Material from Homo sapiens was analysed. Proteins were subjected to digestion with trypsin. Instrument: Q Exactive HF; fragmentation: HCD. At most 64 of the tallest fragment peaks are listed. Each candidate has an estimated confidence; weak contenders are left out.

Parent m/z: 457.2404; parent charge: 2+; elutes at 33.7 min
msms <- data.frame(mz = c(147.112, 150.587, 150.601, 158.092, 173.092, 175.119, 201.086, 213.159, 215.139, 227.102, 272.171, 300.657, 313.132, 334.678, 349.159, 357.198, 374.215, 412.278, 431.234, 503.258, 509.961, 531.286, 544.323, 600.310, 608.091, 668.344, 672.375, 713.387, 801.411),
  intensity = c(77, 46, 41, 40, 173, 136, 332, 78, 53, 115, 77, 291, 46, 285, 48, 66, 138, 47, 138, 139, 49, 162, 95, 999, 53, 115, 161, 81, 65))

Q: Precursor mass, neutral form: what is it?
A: That works out to 912.466 Da: (m/z − 1.00728) × 2.

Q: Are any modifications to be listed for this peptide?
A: Negative.

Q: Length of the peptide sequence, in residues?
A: 9 residues long.

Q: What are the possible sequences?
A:
1) AEIPEGAAR - almost certain

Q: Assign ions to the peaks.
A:
y1+ 175.119
y4+ 374.215
y5+ 503.258
y6+ 600.310
y6++ 300.657
y7+ 713.387
y7++ 357.198
b2+ 201.086
y1-NH3+ 158.092
a2+ 173.092
internal-PE 227.102

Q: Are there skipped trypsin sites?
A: No missed cleavages.

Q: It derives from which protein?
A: Insulin receptor substrate 4 (IRS4, O14654), residues 676 to 684.

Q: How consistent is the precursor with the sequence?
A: Using the theoretical m/z of 457.2405, one obtains an error of -0.3 ppm.

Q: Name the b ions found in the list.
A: b2.